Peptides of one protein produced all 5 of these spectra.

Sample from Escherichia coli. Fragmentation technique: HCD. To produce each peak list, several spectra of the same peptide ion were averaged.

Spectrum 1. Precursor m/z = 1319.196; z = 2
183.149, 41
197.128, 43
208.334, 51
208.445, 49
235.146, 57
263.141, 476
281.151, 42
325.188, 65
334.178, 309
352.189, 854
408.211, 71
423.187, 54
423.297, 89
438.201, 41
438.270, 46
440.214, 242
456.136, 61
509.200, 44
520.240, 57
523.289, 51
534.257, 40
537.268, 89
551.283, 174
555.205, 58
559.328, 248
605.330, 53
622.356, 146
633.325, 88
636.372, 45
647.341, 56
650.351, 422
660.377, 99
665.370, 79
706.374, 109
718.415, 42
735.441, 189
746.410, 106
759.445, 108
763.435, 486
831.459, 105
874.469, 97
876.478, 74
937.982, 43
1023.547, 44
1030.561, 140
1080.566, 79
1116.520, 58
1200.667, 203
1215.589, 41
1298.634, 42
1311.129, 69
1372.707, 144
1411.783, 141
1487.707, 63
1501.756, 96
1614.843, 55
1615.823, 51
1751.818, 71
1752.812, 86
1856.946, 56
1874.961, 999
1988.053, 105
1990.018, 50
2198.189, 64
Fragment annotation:
y5 559.33
y6 +T 660.38
y7 +V 759.45
y8 +D 874.47
y10 +GV 1030.56
y12 +GI 1200.67
y14 +GD 1372.71
y15 +E 1501.76
y16 +I 1614.84
y18 +PY 1874.96
y18²⁺ 937.98
y19 +I 1988.05
y21 +PI 2198.19
b2 +VP 197.13
b4 +EN 440.21
b5 +P 537.27
b6 +I 650.35
b7 +I 763.44
b9 +PY 1023.55
y18-H2O 1856.95
b4-NH3 423.19
b5-NH3 520.24
b6-NH3 633.33
b7-NH3 746.41
a6 622.36
a7 735.44
internal NPI 325.19
internal PENP 438.20
internal NPII 438.27
internal PENPI 551.28
y16 13C 1615.82
Best candidate: VPENPIIPYIEGDGIGVDVTPAMLK (confident, 99%)

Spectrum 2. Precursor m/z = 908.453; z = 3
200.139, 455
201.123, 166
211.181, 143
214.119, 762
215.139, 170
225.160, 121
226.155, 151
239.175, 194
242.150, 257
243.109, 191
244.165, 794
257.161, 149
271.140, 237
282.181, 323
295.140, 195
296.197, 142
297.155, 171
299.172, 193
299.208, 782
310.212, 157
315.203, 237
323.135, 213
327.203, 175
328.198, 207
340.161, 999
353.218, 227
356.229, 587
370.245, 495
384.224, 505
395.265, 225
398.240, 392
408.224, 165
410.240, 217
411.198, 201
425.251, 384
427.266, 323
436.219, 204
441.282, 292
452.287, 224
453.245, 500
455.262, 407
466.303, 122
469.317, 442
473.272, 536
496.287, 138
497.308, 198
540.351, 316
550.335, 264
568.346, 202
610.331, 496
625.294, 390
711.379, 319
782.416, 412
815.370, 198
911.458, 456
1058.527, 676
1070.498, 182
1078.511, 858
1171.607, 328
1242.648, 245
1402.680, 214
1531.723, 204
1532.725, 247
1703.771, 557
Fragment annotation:
y2 +PK 244.17
y3 +A 315.20
y5 +GT 473.27
y6 +H 610.33
y7 +T 711.38
y8 +A 782.42
y9 +E 911.46
y10 +F 1058.53
y11 +L 1171.61
y12 +A 1242.65
y13 +C[+57.0215] 1402.68
y14 +E 1531.72
y16 +GD 1703.77
y21²⁺ 1078.51
b3 +VGG 214.12
b4 +I 327.20
b5 +G 384.22
b6 +I 497.31
b7 +A 568.35
y2-H2O 226.16
y4-H2O 398.24
y5-H2O 455.26
y6-NH3²⁺ 297.16
y15-NH3²⁺ 815.37
b7-H2O 550.34
a4 299.21
a5 356.23
a6 469.32
a7 540.35
internal GIA 242.15
internal GAN 243.11
internal IAP 282.18
internal ANI 299.17
internal PGAN 340.16
internal PGANI 453.25
y14 13C 1532.73
Best candidate: VGGIGIAPGANIGDEC[+57.0215]ALFEATHGTAPK (confident, 99%)

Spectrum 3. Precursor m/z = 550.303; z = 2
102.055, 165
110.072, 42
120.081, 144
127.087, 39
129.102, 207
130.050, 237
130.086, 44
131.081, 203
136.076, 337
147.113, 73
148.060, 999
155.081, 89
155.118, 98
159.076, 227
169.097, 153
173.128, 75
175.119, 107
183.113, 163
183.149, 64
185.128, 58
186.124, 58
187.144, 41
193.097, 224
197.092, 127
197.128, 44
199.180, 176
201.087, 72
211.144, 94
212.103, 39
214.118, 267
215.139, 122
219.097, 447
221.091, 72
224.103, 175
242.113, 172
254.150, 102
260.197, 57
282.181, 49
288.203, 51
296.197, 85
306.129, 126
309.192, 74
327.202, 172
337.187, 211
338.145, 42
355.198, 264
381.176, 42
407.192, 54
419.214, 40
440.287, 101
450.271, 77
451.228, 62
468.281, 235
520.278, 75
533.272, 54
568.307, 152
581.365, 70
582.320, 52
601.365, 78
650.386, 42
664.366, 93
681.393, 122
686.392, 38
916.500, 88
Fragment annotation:
y1 +E 148.06
y2 +A 219.10
y3 +S 306.13
y4 +L 419.21
b2 +VN 214.12
b6 568.31
b7 +I 681.39
y1-H2O 130.05
y2-H2O 201.09
b2-NH3 197.09
b7-NH3 664.37
a2 186.12
internal PGS-H2O 224.10
internal PGS 242.11
internal PGSI 355.20
internal PGSII 468.28
internal PGSIIL 581.37
imm E 102.06
Best candidate: VNPGSIILSAE (confident, 99%)

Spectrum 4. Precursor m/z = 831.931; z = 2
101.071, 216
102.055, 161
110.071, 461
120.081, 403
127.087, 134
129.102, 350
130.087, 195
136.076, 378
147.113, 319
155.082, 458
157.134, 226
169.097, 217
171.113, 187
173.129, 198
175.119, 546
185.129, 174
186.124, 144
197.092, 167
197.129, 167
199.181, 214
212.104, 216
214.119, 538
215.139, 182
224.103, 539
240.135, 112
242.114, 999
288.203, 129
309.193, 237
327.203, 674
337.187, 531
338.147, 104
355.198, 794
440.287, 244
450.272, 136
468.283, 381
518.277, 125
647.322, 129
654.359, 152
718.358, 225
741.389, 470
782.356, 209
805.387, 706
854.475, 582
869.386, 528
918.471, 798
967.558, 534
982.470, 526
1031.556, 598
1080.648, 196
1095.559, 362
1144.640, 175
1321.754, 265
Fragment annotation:
y1 +R 175.12
y2 +L 288.20
y6 782.36
y7 +S 869.39
y8 +L 982.47
y9 +I 1095.56
b2 +VN 214.12
y4-CH4SO 518.28
y5-CH4SO 647.32
y6-CH4SO 718.36
y7-CH4SO 805.39
y8-CH4SO 918.47
y9-CH4SO 1031.56
y10-CH4SO 1144.64
b2-NH3 197.09
a2 186.12
imm E 102.06
Best candidate: VNPGSIILSAEM[+15.9949]M[+15.9949]LR (confident, 99%)

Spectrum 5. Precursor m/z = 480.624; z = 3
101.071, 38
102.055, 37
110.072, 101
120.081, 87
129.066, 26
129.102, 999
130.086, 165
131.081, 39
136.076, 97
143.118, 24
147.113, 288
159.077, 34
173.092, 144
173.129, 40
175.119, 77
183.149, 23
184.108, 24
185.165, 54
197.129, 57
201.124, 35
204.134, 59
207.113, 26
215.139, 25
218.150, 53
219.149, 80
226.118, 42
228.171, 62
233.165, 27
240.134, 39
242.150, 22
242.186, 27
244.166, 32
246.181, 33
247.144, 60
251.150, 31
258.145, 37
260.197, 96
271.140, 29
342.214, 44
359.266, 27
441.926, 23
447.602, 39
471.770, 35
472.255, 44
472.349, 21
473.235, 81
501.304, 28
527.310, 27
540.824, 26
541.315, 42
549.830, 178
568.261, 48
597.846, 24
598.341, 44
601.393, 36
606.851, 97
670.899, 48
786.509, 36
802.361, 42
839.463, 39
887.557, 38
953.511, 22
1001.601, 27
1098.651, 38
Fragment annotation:
y1 +K 147.11
y2 +I 260.20
y3 +V 359.27
y4 +I 472.35
y5 +E 601.39
y7 +GK 786.51
y8 +T 887.56
y9 +N 1001.60
y9²⁺ 501.30
y10 +P 1098.65
y10²⁺ 549.83
y11²⁺ +N 606.85
y12²⁺ +K 670.90
y12³⁺ 447.60
b2 +VK 228.17
b3 +N 342.21
y1-H2O 129.10
y1-NH3 130.09
y2-H2O 242.19
y10-H2O²⁺ 540.82
y11-H2O²⁺ 597.85
y11-NH3²⁺ 598.34
imm E 102.06
Best candidate: VKNPNTGKEIVIK (confident, 99%)

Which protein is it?
Isocitrate dehydrogenase [NADP] (icd, P08200).

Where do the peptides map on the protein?
VPENPIIPYIEGDGIGVDVTPAMLK (23-47), VKNPNTGKEIVIK (266-278), VGGIGIAPGANIGDECALFEATHGTAPK (317-344), VNPGSIILSAE (351-361), VNPGSIILSAEMMLR (351-365).

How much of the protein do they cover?
81 out of 416 residues (19%).